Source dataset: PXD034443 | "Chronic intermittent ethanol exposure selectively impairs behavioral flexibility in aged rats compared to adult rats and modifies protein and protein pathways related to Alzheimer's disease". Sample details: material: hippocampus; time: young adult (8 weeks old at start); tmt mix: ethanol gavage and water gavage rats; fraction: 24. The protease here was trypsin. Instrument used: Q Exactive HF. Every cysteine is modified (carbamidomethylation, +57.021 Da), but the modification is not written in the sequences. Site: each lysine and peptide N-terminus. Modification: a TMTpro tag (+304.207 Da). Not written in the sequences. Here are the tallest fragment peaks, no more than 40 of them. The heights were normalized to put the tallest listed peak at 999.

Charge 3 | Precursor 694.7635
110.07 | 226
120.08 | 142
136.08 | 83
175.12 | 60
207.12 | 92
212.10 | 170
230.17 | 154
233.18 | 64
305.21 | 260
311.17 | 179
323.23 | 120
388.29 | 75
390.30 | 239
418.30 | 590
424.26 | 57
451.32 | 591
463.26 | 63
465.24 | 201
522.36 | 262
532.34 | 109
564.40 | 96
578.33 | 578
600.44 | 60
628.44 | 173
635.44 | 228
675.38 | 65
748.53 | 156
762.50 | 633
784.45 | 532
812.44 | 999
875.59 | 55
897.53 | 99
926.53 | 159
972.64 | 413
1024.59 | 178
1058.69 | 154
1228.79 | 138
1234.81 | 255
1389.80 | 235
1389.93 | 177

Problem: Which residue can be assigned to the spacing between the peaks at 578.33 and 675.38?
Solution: Subtraction gives 97.05, which matches the residue mass of proline (P) (97.05).

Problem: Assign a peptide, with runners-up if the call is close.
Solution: CLPHIVPNVLLAK [confident]

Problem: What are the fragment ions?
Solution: {"Imm-H": 110.07, "int. PN": 212.10, "cleaved tag": 305.21, "int. VPN": 311.17, "int. IVPN": 424.26, "y_1+": 451.32, "b_5++": 463.26, "b_1+": 465.24, "y_2+": 522.36, "b_2+": 578.33, "y_3+": 635.44, "b_3+": 675.38, "y_4+": 748.53, "a_4+": 784.45, "b_4+": 812.44, "b_6+": 1024.59, "y_7+": 1058.69}

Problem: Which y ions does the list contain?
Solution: y1, y2, y3, y4 and y7.

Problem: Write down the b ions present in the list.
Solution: b1, b2, b3, b4, b5 and b6.

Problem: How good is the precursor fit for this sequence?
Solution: The calculated value is m/z 694.7633, and the resulting error is +0.3 ppm.